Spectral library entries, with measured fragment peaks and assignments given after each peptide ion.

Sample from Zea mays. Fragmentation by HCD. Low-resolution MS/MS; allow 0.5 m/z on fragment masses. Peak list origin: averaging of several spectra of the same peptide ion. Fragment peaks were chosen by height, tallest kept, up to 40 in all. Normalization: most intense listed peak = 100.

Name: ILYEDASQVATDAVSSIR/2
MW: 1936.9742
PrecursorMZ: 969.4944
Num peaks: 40
135.98 27
175.17 12 y1
199.22 20 a2
227.20 26 b2
277.21 6
293.19 13
369.18 8
375.29 7 y3
390.33 7 b3
408.21 19
462.35 24 y4
463.29 6 y4 isotope
479.23 6
521.37 8
561.45 9 y5
592.32 9
632.50 36 y6
747.51 17 y7
848.53 36 y8
849.54 10 y8 isotope
901.55 6 y9-H2O
919.61 100 y9
920.59 31
1018.67 57 y10
1019.63 24 b9
1129.65 9 y11-NH3
1146.72 25 y11
1147.69 9 y11 isotope
1233.72 56 y12
1234.73 22 y12 isotope
1304.76 26 y13
1305.79 11 y13 isotope
1387.74 8
1388.76 9
1419.83 26 y14
1420.82 12 y14 isotope
1548.83 16 y15
1549.90 8 y15 isotope
1711.94 9 y16
1712.97 6 y16 isotope
Assignment confidence: 99%

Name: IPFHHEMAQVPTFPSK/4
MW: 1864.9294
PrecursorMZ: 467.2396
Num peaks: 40
129.53 10
136.06 17
140.29 69
147.19 11 y1
164.14 14
181.20 8
182.16 100
183.14 6
185.13 6
193.15 9 b2-H2O
199.15 6
234.18 12 y2
313.17 6 y3-H2O
324.74 8
331.26 50 y3
332.26 8
338.82 10 y6 2+
381.36 9 b6 2+
390.34 11
425.68 12
426.41 6
434.38 14
446.97 11 b7 2+
449.43 6
478.32 13 y4
482.29 13 b8 2+
489.93 25
490.98 19
546.48 15 b9 2+
579.42 10 y5
589.41 16
648.36 7
658.46 10 y6-H2O
676.44 23 y6
677.40 8
712.47 12
713.46 7
850.47 13
963.54 10 b8
978.53 9
Assignment confidence: 99%